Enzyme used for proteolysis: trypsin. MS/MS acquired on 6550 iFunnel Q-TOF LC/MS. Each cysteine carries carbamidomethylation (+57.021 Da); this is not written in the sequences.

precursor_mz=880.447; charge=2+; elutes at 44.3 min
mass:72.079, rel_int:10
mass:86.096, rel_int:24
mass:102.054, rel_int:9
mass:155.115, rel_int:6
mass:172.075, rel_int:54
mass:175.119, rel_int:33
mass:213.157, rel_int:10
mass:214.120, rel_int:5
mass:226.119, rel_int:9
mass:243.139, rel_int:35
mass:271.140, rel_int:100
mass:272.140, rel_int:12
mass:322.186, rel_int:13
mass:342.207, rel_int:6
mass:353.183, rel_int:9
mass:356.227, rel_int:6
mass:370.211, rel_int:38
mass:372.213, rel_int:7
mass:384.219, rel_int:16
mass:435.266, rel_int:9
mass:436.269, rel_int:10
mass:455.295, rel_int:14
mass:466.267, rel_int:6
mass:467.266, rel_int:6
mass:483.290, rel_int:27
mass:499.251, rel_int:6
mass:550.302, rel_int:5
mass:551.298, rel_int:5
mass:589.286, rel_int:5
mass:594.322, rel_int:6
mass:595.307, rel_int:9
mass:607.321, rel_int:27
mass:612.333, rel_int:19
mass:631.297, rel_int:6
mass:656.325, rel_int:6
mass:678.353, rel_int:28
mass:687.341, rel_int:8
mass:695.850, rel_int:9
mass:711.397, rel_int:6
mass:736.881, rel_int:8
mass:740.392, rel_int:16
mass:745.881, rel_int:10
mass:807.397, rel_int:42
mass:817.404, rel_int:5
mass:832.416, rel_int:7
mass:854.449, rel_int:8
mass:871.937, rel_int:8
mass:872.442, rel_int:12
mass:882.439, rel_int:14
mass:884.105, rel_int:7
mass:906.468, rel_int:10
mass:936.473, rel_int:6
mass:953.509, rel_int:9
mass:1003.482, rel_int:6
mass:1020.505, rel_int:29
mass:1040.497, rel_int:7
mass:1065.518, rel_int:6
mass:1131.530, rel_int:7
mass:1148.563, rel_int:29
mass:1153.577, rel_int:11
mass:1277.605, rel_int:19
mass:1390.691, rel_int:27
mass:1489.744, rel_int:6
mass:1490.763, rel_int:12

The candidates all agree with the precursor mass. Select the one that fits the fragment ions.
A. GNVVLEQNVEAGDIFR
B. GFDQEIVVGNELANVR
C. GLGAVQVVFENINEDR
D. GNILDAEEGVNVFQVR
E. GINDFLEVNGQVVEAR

Which one? A, GNVVLEQNVEAGDIFR.

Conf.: almost certain
Fragment matches: {"b3": 271.140, "b2": 172.075, "y7": 807.397, "b4": 370.211, "y1": 175.119, "y9": 1020.505, "y10": 1148.563, "y6": 678.353, "b5": 483.290, "y12": 1390.691, "y5": 607.321, "imm. L/I": 86.096, "b6": 612.333, "y11": 1277.605, "b7": 740.392, "a5": 455.295, "y2": 322.186, "precursor-NH3(2+) 13C": 872.442, "b11": 1153.577, "imm. V": 72.079, "VL internal": 213.157, "y8": 906.468, "b6-NH3": 595.307, "imm. E": 102.054, "y3": 435.266, "b4-NH3": 353.183, "y12(2+)": 695.850, "b9": 953.509, "b8": 854.449, "y13-NH3(2+)": 736.881, "y12-NH3(2+)": 687.341, "precursor-NH3(2+)": 871.937, "y10-NH3": 1131.530, "y13": 1489.744, "b10-NH3": 1065.518, "b5-NH3": 466.267, "b9-NH3": 936.473, "b6-H2O": 594.322, "y9-NH3": 1003.482, "NV internal": 214.120, "y4": 550.302}